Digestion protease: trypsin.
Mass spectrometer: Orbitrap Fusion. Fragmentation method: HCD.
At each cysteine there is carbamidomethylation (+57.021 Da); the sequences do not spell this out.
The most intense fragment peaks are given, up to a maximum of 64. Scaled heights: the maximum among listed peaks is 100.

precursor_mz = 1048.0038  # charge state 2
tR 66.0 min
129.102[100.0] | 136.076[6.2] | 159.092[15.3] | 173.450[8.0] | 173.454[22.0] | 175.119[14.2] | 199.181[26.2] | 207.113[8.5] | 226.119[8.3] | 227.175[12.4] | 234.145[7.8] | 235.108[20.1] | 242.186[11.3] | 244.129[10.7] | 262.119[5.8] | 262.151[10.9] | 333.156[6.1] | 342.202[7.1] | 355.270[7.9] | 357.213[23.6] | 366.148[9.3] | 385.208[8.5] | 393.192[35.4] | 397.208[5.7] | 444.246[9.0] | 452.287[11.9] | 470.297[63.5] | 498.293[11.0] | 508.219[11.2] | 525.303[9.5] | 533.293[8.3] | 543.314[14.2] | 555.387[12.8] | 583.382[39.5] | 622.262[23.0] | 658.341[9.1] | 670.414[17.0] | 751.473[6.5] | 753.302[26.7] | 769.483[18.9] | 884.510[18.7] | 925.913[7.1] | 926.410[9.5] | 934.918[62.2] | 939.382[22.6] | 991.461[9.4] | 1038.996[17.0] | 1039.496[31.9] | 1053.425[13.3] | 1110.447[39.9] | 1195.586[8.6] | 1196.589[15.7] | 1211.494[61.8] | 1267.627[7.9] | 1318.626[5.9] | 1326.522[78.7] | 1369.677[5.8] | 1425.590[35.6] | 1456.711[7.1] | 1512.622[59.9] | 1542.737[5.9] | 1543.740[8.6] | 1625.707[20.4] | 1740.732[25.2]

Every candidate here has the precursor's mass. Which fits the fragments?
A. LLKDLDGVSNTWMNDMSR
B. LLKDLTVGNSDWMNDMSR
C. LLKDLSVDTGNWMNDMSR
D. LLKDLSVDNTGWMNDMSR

C

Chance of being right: 99%
Labelled peaks: 1326.522 = y11, 470.297 = b4, 934.918 = y16^2, 1211.494 = y10, 1512.622 = y13, 1110.447 = y9, 583.382 = b5, 1425.590 = y12, 393.192 = y3, 1039.496 = precursor-NH3^2, 753.302 = y6, 199.181 = a2, 1740.732 = y15, 357.213 = int(LKD), 622.262 = y5, 939.382 = y7, 1625.707 = y14, 769.483 = b7, 884.510 = b8, 670.414 = b6, 1038.996 = precursor-H2O^2, 159.092 = Imm-W, 175.119 = y1, 1053.425 = y8, 555.387 = a5, 227.175 = b2, 452.287 = b4-H2O, 242.186 = int(LK), 508.219 = y4, 262.151 = y2, 244.129 = int(KD), 926.410 = y16-NH3^2, 991.461 = y17^2, 444.246 = int(KDLS), 355.270 = b3, 925.913 = y16-H2O^2, 1456.711 = b13-NH3, 751.473 = b7-H2O